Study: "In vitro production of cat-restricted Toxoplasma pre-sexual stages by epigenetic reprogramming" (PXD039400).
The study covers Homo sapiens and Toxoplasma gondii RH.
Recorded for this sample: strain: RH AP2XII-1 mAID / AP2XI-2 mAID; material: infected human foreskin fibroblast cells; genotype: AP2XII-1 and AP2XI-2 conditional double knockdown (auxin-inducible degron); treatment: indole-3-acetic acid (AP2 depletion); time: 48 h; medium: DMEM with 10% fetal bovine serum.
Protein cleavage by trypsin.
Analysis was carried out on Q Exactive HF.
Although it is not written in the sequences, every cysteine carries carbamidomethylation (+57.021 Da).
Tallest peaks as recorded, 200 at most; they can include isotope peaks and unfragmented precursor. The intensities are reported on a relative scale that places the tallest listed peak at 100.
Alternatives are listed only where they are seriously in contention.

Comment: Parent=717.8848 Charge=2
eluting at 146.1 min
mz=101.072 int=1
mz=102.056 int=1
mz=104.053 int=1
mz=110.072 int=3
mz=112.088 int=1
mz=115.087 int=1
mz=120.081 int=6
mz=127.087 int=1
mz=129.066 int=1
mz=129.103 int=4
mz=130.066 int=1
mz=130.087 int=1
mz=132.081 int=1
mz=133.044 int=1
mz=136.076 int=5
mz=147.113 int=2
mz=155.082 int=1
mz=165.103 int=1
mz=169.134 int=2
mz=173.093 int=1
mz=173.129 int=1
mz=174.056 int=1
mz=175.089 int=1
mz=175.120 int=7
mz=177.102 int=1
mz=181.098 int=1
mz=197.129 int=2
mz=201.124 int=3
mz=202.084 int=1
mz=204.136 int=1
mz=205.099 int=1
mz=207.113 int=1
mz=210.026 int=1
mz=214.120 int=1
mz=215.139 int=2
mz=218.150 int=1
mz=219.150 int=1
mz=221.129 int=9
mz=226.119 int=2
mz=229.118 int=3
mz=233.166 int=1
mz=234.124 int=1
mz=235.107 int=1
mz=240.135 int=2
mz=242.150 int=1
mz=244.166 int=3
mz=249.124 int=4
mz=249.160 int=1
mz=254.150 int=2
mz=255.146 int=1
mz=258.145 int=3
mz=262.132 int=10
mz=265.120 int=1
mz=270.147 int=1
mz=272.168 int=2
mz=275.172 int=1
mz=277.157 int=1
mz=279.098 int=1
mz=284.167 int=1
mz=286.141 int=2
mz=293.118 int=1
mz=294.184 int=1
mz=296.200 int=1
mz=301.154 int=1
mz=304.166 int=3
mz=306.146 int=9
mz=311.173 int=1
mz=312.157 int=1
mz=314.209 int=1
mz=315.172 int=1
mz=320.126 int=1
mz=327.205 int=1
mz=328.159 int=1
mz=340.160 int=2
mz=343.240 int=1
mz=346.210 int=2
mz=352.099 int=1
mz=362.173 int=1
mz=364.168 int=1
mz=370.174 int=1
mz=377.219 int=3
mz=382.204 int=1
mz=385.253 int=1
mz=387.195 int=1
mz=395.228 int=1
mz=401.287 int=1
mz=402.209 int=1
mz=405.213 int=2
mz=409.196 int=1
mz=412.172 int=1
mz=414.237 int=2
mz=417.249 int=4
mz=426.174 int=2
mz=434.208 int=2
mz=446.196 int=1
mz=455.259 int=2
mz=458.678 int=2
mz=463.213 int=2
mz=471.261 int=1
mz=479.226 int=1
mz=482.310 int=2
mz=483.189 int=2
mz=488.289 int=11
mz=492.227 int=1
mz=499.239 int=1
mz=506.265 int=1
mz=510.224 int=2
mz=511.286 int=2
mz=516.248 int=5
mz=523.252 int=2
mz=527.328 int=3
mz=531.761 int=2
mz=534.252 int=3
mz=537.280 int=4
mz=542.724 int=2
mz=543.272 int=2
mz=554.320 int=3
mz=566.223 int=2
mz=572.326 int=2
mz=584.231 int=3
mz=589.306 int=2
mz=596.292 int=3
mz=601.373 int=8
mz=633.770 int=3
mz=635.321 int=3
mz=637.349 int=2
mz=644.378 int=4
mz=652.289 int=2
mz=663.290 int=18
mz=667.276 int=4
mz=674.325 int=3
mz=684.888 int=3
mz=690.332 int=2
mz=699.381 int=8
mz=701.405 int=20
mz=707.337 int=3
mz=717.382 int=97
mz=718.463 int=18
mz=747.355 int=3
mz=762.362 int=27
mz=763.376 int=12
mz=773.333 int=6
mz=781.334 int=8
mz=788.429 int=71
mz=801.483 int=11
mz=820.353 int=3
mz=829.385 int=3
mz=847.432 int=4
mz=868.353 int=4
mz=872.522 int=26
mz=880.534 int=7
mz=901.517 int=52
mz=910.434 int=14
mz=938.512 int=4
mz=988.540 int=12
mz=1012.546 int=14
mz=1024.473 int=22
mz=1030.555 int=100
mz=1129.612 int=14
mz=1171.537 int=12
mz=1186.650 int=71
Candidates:
1) TFGVEISGGVLAER 98%
Monoisotopic mass: 1433.7514 Da; Mass error: +2.5 ppm; Matched intensity: 46%; Backbone bonds with an ion: 10 of 13; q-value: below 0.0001; Species: Toxoplasma gondii; Residues the ladder does not order: T1-F2, G9-V10, L11-A12
Ion assignments: 102.056 (immonium E), 112.088 (immonium R-NH3), 120.081 (immonium F), 173.129 (internal IS-CO), 175.120 (y1), 177.102 (internal FG-CO), 201.124 (internal IS), 202.084 (internal SGG), 205.099 (internal FG), 214.120 (internal GGV), 221.129 (a2), 229.118 (internal VE), 240.135 (internal ISG-H2O), 249.124 (b2), 258.145 (internal ISG), 286.141 (internal GVE), 301.154 (internal SGGV), 304.166 (y2), 306.146 (b3), 327.205 (internal GGVL), 377.219 (a4), 405.213 (b4), 471.261 (y4-NH3), 488.289 (y4), 506.265 (a5), 516.248 (b5-H2O), 534.252 (b5), 644.378 (y6), 701.405 (y7), 788.429 (y8), 901.517 (y9), 1012.546 (y10-H2O), 1030.555 (y10), 1129.612 (y11), 1186.650 (y12)